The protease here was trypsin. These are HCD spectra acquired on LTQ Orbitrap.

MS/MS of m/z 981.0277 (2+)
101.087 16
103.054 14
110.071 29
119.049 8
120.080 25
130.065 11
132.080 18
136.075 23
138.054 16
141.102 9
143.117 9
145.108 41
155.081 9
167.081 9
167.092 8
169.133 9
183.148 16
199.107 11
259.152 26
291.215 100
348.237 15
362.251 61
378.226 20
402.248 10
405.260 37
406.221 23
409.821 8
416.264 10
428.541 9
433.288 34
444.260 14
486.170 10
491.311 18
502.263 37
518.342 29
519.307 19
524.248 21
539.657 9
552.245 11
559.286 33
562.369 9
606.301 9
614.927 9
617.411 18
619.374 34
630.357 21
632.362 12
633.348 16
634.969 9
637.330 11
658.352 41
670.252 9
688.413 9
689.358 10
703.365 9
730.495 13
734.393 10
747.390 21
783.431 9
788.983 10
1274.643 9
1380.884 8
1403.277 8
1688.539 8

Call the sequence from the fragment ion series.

The precursor m/z of 981.0277 at charge 2+ translates to a neutral mass of 1960.041 Da.

y series, read from the C-terminus, beginning at water plus a proton (19.018):
y1 291.215: +272.197 = K(+144.10)
y2 362.251: +71.036 = A
y3 433.288: +71.037 = A
y4 619.374: +186.086 = W
y5 734.393: +115.019 = D
The last y ion falls 1226.66 short of MH+, which corresponds to a gap that this step does not resolve

b series, reading in from the N-terminus, initial value a proton (1.007):
b1 259.152: +258.145 = N with the terminal +144.10
b2 406.221: +147.069 = F
b3 519.307: +113.086 = L/I
b4 633.348: +114.041 = N
b5 747.390: +114.042 = N

From b 747.390, y 734.393 and the neutral mass: 480.27 = a gap that this step does not resolve

These steps get as far as [+144.1021]-NFLNN[gap 480.27]DWAAK[+144.1021], leaving the gaps open. Leu and Ile weigh the same, so both are written L.

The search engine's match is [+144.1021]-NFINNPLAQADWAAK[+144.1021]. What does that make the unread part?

480.27 = PLAQA (calculated 480.270)
Its calculated mass is 1960.041 Da, and the precursor gives 1960.041.

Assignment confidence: 99%
Fragment ions: y1 (291.22) | y2 (362.25) | y3 (433.29) | y4 (619.37) | y5 (734.39) | b1 (259.15) | b2 (406.22) | b3 (519.31) | b4 (633.35) | b5 (747.39) | y3-NH3 (416.26) | a2 (378.23) | a3 (491.31) | imm(F) (120.08) | intact tag (145.11)